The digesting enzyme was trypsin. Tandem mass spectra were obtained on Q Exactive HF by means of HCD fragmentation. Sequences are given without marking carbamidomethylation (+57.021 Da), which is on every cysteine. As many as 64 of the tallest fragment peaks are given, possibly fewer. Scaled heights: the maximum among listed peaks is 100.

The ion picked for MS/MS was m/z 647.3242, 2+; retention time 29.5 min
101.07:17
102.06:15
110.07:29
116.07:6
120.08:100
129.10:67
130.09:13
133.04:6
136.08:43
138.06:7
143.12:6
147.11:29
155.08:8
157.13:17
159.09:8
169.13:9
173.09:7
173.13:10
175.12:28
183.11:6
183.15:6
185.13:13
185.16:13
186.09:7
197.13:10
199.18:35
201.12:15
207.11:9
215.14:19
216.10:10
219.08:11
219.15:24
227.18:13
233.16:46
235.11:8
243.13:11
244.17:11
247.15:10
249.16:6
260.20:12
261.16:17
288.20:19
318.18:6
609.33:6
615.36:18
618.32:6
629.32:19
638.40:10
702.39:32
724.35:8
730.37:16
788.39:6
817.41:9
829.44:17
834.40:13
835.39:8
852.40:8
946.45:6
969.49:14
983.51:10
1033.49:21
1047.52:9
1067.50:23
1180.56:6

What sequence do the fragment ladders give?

Charge 2+ and m/z 647.3242 put the neutral mass of the precursor at 1292.634 Da.

Starting from water plus a proton (19.018), the y series reads from the C-terminus:
y1 147.11: +128.09 = K
y2 244.17: +97.06 = P
y? 702.39: +458.22 = a gap, left open
y? 817.41: +115.02 = D
y? 946.45: +129.04 = E
y? 1033.49: +87.04 = S
y? 1180.56: +147.07 = F
From the final y ion to the whole peptide (MH+): 113.08 = L/I

Result: LFSED(458.22 Da)PK, incomplete where a mass is shown. Read L as L or I.

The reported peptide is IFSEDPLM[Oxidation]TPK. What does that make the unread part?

458.22: PLM[Oxidation]T, 458.220 by calculation
Total: 1292.632 Da calculated, 1292.634 Da from the precursor.

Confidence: secure, 99%
Identified fragments:
102.06: imm(E)
120.08: imm(F)
129.10: y1-H2O
130.09: y1-NH3
147.11: y1
233.16: a2
244.17: y2
261.16: b2
702.39: y6
817.41: y7
946.45: y8
969.49: y9-CH4SO
1033.49: y9
1180.56: y10